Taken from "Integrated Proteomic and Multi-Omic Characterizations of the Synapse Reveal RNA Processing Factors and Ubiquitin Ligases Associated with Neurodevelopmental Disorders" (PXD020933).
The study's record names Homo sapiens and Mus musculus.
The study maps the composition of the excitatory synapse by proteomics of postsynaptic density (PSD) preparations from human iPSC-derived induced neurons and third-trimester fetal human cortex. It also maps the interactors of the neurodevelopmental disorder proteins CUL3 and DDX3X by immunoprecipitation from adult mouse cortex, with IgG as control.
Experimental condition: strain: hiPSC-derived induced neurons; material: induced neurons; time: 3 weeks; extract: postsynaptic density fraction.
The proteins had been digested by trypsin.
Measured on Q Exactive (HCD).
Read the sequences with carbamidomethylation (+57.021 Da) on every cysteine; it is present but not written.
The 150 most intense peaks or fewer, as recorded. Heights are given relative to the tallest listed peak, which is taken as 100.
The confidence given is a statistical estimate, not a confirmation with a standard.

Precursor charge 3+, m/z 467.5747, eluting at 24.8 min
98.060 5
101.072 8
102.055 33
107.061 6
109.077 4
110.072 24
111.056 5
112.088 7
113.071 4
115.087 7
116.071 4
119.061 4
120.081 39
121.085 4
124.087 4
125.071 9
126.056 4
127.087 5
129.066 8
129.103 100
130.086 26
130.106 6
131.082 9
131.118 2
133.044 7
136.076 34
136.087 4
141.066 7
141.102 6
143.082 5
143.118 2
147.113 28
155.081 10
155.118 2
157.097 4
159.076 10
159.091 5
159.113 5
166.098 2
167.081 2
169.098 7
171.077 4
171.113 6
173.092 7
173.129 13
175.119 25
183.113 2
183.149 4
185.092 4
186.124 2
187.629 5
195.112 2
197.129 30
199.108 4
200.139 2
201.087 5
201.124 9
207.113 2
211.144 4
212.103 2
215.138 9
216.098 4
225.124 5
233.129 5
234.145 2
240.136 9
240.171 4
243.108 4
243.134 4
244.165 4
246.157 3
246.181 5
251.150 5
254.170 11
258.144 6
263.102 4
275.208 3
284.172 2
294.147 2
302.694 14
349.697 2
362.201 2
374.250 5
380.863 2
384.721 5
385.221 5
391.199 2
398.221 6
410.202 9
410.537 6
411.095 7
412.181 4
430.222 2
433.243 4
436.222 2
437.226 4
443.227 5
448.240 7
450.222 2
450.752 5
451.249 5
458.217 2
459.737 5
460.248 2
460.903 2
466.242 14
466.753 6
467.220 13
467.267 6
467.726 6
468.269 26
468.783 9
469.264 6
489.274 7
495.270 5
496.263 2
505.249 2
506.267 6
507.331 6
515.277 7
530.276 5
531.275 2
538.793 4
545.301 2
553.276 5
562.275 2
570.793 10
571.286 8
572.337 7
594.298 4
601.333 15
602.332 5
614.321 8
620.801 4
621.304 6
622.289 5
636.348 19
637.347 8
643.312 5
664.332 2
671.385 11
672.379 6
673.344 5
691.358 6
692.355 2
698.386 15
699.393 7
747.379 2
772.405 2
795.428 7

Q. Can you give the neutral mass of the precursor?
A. 1399.702 Da, obtained as 3 × (m/z − 1.00728).

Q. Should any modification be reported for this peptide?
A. Yes, namely oxidation on M7.

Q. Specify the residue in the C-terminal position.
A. The residue is lysine (K).

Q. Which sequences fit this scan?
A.
1) ELEEKVM[+15.9949]ELHK (98%)

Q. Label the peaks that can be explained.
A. 102.055 is a1, 110.072 is immonium H, 129.103 is y1-H2O, 130.086 is y1-NH3, 130.106 is y1-H2O iso1, 147.113 is y1, 215.138 is a2, 225.124 is b2-H2O, 243.134 is b2, 284.172 is y2, 450.752 is y7 2+, 451.249 is y7 2+ iso1, 506.267 is y8-H2O 2+, 515.277 is y8 2+, 570.793 is y9-H2O 2+, 571.286 is y9-NH3 2+, 636.348 is y10 2+, 673.344 is y5, 772.405 is y6

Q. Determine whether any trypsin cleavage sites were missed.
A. Cleavage was missed after K5, for a total of 1.

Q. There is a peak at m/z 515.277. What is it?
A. Ion: y8 2+. m/z: 515.277. Corresponds to the last 8 residues (EKVMELHK), charge 2+.

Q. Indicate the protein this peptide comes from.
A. Protein 4.1 (EPB41, P11171, Homo sapiens), residues 362 to 372 (other genes whose proteins hold it: 1).

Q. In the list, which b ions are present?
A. b2.